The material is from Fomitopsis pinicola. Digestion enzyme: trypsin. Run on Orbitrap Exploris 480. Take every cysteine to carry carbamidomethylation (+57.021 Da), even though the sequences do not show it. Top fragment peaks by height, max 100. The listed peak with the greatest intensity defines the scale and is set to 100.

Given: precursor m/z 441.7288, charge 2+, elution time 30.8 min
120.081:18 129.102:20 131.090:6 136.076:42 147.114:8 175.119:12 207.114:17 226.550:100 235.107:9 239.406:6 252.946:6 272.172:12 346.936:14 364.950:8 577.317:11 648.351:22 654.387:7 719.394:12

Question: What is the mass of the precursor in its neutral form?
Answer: The value is 881.443 Da, the product of (m/z − 1.00728) and 2.

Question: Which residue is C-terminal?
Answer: The residue is arginine (R).

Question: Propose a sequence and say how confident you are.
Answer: YAATMLGR
Estimated probability: 98%
Competing matches: none

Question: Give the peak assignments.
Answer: immonium Y 136.076, y1 175.119, a2 207.114, b2 235.107, y5 577.317, y6 648.351, y7 719.394

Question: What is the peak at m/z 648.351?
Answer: The ion y6 accounts for m/z 648.351: the last 6 residues (ATMLGR), charge 1+.

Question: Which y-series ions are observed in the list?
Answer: y1, y5, y6 and y7.

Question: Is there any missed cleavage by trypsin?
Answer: Count: 0.

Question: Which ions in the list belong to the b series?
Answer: b2.